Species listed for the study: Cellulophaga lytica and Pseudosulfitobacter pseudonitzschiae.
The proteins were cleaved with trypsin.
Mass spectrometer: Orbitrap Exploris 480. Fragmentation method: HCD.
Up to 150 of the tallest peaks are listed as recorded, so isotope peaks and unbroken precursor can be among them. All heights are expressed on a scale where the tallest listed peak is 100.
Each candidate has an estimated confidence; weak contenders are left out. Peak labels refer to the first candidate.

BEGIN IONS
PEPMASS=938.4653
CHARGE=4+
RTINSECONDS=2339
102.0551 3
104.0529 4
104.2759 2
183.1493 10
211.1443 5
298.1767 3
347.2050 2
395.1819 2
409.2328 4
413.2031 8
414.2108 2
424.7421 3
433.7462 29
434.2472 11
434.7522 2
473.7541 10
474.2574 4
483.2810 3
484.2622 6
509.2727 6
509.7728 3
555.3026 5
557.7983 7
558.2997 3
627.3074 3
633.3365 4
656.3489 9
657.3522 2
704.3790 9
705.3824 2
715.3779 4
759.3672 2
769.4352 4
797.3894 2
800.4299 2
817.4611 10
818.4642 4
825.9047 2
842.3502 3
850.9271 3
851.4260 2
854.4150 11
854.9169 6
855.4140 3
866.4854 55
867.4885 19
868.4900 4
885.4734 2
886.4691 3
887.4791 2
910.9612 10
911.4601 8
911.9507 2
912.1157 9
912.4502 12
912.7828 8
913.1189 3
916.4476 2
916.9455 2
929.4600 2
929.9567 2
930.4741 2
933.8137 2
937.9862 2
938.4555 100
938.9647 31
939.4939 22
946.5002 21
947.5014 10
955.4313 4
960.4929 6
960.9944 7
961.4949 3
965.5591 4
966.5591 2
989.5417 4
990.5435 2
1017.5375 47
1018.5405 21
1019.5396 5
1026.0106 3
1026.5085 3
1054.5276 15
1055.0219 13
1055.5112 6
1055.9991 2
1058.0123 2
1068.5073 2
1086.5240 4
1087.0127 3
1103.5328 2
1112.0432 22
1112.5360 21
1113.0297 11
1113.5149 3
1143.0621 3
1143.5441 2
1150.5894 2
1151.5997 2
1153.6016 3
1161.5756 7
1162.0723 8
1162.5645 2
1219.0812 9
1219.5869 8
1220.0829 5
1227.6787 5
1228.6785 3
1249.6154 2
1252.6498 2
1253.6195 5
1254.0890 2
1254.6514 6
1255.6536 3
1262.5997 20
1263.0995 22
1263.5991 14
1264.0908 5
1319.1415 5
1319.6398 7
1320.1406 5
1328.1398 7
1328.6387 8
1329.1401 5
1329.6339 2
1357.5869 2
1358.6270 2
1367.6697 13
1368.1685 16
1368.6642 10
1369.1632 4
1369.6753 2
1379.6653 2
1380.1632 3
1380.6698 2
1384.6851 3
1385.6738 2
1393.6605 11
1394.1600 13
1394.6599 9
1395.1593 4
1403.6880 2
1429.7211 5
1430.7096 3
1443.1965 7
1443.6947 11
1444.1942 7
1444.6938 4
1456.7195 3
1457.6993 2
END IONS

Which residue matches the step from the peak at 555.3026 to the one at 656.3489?
The two peaks differ by 101.0463; this matches threonine (T), residue mass 101.0477.

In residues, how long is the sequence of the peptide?
The peptide has 36 residues.

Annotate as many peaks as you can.
347.2050 [y3 +ATR] | 484.2622 [y4 +H] | 555.3026 [y5 +A] | 656.3489 [y6 +T] | 769.4352 [y7 +L] | 866.4854 [y8 +P] | 433.7462 [y8(2+)] | 965.5591 [y9 +V] | 483.2810 [y9(2+)] | 1153.6016 [y11 +GM] | 1254.6514 [y12 +T] | 1456.7195 [y14 +SD] | 797.3894 [y15(2+) +H] | 825.9047 [y16(2+) +G] | 854.4150 [y17(2+) +G] | 910.9612 [y18(2+) +I] | 960.4929 [y19(2+) +V] | 1026.0106 [y20(2+) +M] | 1054.5276 [y21(2+) +G] | 1112.0432 [y22(2+) +D] | 1161.5756 [y23(2+) +V] | 1219.0812 [y24(2+) +D] | 1262.5997 [y25(2+) +S] | 1319.1415 [y26(2+) +I] | 1367.6697 [y27(2+) +P] | 912.1157 [y27(3+)] | 633.3365 [b5] | 704.3790 [b6 +A] | 817.4611 [b7 +L] | 409.2328 [b7(2+)] | 946.5002 [b8 +E] | 473.7541 [b8(2+)] | 1017.5375 [b9 +A] | 509.2727 [b9(2+)] | 557.7983 [b10(2+) +P] | 1227.6787 [b11 +I] | 1429.7211 [b13 +SD] | 715.3779 [b13(2+)] | 850.9271 [b16(2+) +VDG] | 916.4476 [b17(2+) +M] | 1328.1398 [b26(2+)] | 1393.6605 [b27(2+) +M] | 1443.1965 [b28(2+) +V] | 424.7421 [y8-H2O(2+)] | 1103.5328 [y22-NH3(2+)] | 1254.0890 [y25-NH3(2+)] | 800.4299 [b7-NH3] | 989.5417 [a9] | 183.1493 [int. PI-CO] | 211.1443 [int. PI] | 298.1767 [int. PIS] | 413.2031 [int. PISD] | 102.0551 [E immonium] | 104.0529 [M immonium] | 434.2472 [y8(2+) M+1] | 434.7522 [y8(2+) M+2] | 474.2574 [b8(2+) M+1] | 509.7728 [b9(2+) M+1] | 558.2997 [b10(2+) M+1] | 657.3522 [y6 M+1] | 705.3824 [b6 M+1] | 818.4642 [b7 M+1] | 851.4260 [b16(2+) M+1] | 854.9169 [y17(2+) M+1] | 855.4140 [y17(2+) M+2] | 867.4885 [y8 M+1] | 868.4900 [y8 M+2] | 911.4601 [y18(2+) M+1] | 912.4502 [y27(3+) M+1] | 912.7828 [y27(3+) M+2] | 913.1189 [y27(3+) M+3] | 916.9455 [b17(2+) M+1] | 947.5014 [b8 M+1] | 960.9944 [y19(2+) M+1] | 961.4949 [y19(2+) M+2] | 966.5591 [y9 M+1] | 990.5435 [a9 M+1] | 1018.5405 [b9 M+1] | 1019.5396 [b9 M+2] | 1026.5085 [y20(2+) M+1] | 1055.0219 [y21(2+) M+1] | 1112.5360 [y22(2+) M+1] | 1113.0297 [y22(2+) M+2] | 1162.0723 [y23(2+) M+1] | 1162.5645 [y23(2+) M+2] | 1219.5869 [y24(2+) M+1] | 1220.0829 [y24(2+) M+2] | 1228.6785 [b11 M+1] | 1255.6536 [y12 M+1] | 1263.0995 [y25(2+) M+1] | 1263.5991 [y25(2+) M+2] | 1264.0908 [y25(2+) M+3] | 1319.6398 [y26(2+) M+1] | 1320.1406 [y26(2+) M+2] | 1328.6387 [b26(2+) M+1] | 1329.1401 [b26(2+) M+2] | 1329.6339 [b26(2+) M+3] | 1368.1685 [y27(2+) M+1] | 1368.6642 [y27(2+) M+2] | 1369.1632 [y27(2+) M+3] | 1394.1600 [b27(2+) M+1] | 1394.6599 [b27(2+) M+2] | 1395.1593 [b27(2+) M+3] | 1443.6947 [b28(2+) M+1] | 1444.1942 [b28(2+) M+2] | 1444.6938 [b28(2+) M+3]

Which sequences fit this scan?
{"YRLAEALEAPISDVDGMVIGGHSDTGMVPLTAHATR": 0.90}

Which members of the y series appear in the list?
y3, y4, y5, y6, y7, y8, y9, y11, y12, y14, y15, y16, y17, y18, y19, y20, y21, y22, y23, y24, y25, y26 and y27.

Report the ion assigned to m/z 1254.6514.
m/z 1254.6514 is due to y12, that is, the last 12 residues (TGMVPLTAHATR), charge 1+.